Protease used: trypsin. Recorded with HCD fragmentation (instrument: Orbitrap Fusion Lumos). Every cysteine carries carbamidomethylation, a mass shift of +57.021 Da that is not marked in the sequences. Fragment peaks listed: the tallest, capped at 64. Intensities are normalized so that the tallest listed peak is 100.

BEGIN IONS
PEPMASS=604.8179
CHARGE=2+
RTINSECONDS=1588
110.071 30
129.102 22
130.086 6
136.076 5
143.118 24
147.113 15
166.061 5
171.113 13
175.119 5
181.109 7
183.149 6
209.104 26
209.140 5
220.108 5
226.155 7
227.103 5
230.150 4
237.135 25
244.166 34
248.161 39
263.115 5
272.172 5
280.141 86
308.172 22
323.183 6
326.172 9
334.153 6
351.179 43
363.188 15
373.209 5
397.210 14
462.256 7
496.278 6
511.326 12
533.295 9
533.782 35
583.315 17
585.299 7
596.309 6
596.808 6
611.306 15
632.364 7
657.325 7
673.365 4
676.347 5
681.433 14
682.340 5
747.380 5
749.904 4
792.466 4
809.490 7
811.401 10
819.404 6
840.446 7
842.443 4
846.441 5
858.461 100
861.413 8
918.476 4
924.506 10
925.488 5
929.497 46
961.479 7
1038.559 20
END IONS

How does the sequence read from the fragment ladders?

Precursor neutral mass is 1207.621 Da (m/z 604.8179, charge state 2+).

From a start of water plus a proton (19.018), the y ions read from the C-terminal end:
y1 147.113: +128.095 = K
y2 248.161: +101.048 = T
y3 363.188: +115.027 = D
y4 462.256: +99.068 = V
y5 533.295: +71.039 = A
y6 632.364: +99.069 = V
y8 858.461: +226.097 = a gap consistent with E + P
y9 929.497: +71.036 = A
Interval from the last y ion to the full peptide (MH+): 279.13 = an unresolved gap

The b series is read from the N-terminus and starts from a proton (1.007):
b? 280.141: +279.134 = an unresolved gap
b? 351.179: +71.038 = A
b? 676.347: +325.168 = an unresolved gap
b? 747.380: +71.033 = A
b? 961.479: +214.099 = a gap consistent with D + V
From the final b ion to the whole peptide (MH+ minus water): 229.14 = a gap consistent with K + T

Reading, N- to C-terminus: [gap 279.134]A[gap 226.097]VAVDTK (unresolved stretches are given as masses).

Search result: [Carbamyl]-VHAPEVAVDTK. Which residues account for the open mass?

[Carbamyl]-VH accounts for the 279.134 gap (calc. 279.133).
PE accounts for the 226.097 gap (calc. 226.095).
Peptide mass: 1207.620 Da (calculated).

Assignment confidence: 0.85
Annotation: 858.461 y8, 280.141 b2, 929.497 y9, 351.179 b3, 248.161 y2, 533.782 y10++, 110.071 immonium H, 209.104 int. HA, 143.118 int. VA-CO, 129.102 y1-H2O, 308.172 y6-NH3++, 147.113 y1, 611.306 int. PEVAVD, 363.188 y3, 397.210 int. APEV, 171.113 int. VA, 326.172 int. PEV, 533.295 y5, 632.364 y6, 840.446 y8-H2O, 462.256 y4, 961.479 b9, 181.109 int. HA-CO, 496.278 int. PEVAV, 596.808 precursor-NH3++ isotope, 596.309 precursor-NH3++, 323.183 a3, 130.086 y1-NH3, 747.380 b7, 676.347 b6, 227.103 int. PE, 230.150 y2-H2O